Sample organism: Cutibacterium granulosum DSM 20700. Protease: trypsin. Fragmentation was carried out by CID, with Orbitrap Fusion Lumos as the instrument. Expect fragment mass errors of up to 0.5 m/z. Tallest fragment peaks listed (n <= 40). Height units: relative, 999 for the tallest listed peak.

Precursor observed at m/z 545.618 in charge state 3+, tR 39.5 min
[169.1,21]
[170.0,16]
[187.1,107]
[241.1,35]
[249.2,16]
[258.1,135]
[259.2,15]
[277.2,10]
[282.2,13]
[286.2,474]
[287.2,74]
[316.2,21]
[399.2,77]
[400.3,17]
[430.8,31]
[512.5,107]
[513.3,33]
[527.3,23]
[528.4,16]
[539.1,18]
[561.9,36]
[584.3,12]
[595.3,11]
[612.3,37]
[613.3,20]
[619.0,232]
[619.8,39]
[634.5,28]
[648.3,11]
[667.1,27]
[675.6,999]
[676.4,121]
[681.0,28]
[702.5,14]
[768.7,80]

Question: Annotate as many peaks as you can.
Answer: y7++ (430.8), y8++ (512.5), y9++ (561.9), y10++ (619.0), y11++ (675.6), y12++ (768.7), b2+ (286.2), b3+ (399.2), b5+ (612.3), a2+ (258.1), b3+ M+1 (400.3)

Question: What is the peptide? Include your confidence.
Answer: VWINVYPDRPM(ox)TK
P(correct): 99%

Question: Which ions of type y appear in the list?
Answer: y7, y8, y9, y10, y11 and y12.